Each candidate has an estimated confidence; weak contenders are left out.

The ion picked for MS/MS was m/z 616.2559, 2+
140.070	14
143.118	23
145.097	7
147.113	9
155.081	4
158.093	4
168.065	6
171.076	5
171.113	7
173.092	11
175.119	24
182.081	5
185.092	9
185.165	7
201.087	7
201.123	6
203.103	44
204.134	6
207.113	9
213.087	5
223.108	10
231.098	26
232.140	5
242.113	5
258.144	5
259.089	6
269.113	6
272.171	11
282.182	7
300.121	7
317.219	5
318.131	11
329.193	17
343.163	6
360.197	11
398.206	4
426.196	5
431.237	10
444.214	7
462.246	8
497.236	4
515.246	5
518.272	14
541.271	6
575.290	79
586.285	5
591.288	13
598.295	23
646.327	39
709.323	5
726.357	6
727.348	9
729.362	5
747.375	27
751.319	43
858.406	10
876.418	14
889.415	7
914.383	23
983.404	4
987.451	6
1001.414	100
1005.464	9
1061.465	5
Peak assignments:
158.093,y1-NH3
175.119,y1
203.103,a2
213.087,b2-H2O
231.098,b2
300.121,b3-H2O
318.131,b3
462.246,y3
591.288,y4
751.319,y5
914.383,y6
983.404,y7-H2O
1001.414,y7
Top candidate: TESYC[Carbamidomethyl]ETWR
Estimated probability: 99%
Modifications: carbamidomethylation on C5 | Formula: C52H74N14O19S | Monoisotopic mass: 1230.4975 Da | Matched intensity: 37% | Cleavages seen: 6 of 8 | From protein: Collagen alpha-1(XVIII) chain (COL18A1, P39060) | Location: 1702-1710 | Taxon: Homo sapiens

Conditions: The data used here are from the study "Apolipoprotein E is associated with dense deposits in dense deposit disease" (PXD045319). Species: Homo sapiens. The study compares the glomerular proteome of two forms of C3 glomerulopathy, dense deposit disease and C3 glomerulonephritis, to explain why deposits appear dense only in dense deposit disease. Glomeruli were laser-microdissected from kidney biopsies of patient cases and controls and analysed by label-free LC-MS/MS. Sample conditions: material: laser-microdissected glomeruli (FFPE kidney biopsy); clinical group: dense deposit disease. The protease here was trypsin.